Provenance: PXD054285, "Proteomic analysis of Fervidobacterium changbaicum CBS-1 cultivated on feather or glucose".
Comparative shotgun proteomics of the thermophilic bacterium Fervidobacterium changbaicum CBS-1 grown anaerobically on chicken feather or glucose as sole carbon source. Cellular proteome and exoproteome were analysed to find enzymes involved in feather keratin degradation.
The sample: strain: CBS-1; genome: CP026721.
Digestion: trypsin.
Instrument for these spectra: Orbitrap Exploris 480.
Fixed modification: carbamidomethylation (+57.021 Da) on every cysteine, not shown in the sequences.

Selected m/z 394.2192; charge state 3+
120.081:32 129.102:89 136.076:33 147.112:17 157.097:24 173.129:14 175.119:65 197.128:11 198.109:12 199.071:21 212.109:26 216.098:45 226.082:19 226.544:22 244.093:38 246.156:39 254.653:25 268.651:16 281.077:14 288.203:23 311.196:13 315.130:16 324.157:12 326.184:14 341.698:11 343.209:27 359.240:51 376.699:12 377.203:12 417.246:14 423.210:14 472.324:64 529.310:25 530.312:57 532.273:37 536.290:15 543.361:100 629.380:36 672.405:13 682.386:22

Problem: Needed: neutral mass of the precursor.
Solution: The neutral mass is 1179.636 Da, from (m/z − 1.00728) × 3.

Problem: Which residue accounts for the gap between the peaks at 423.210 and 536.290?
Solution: The spacing comes out at 113.080. That corresponds to leucine or isoleucine (L/I), residue mass 113.084.

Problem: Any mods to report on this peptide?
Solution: None.

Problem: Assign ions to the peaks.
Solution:
175.119: y1 +R
288.203: y2 +I
417.246: y3 +E
532.273: y4 +D
423.210: b3 +HRE
212.109: b3++
536.290: b4 +I
268.651: b4++

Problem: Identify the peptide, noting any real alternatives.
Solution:
1. HREIIDEIR, 99%

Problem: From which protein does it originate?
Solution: Fructose-1,6-bisphosphatase (glpX, A0ABX5QSC3), residues 169 to 177.

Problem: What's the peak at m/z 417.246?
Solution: m/z 417.246, ion y3, the last 3 residues (EIR), charge 1+.

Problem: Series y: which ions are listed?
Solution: y1, y2, y3 and y4.

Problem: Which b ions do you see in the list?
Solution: b3 and b4.